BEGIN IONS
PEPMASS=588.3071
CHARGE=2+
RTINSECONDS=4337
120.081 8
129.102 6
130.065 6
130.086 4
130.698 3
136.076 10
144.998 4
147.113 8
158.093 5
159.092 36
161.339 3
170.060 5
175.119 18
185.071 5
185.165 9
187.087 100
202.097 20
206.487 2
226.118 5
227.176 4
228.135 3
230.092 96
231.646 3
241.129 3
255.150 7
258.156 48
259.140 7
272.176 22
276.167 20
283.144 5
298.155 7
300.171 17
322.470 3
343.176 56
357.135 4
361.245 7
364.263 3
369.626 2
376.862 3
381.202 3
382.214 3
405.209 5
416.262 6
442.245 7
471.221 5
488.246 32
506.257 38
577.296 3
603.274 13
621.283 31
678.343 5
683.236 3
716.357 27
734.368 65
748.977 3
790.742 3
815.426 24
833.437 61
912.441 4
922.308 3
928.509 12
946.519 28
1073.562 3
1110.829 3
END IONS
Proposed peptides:
- (carb)-WLVLDTETR (near certain, 99%)
Mods: carbamylation on the N-terminus | Chemical formula: C52H82N14O17 | Mass error: +1.2 ppm | Share of listed intensity explained: 68%
Annotation:
y1-NH3 158.093
W immonium 159.092
y1 175.119
a1 202.097
b1 230.092
y2-H2O 258.156
y2-NH3 259.140
y2 276.167
b2 343.176
y3 405.209
b3 442.245
y4-H2O 488.246
y4 506.257
y5-H2O 603.274
y5 621.283
y6-H2O 716.357
y6 734.368
y7-H2O 815.426
y7 833.437
y8-H2O 928.509
y8 946.519

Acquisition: Sample: Homo sapiens. Proteolysis was carried out with trypsin. The technique used to fragment the peptides was HCD.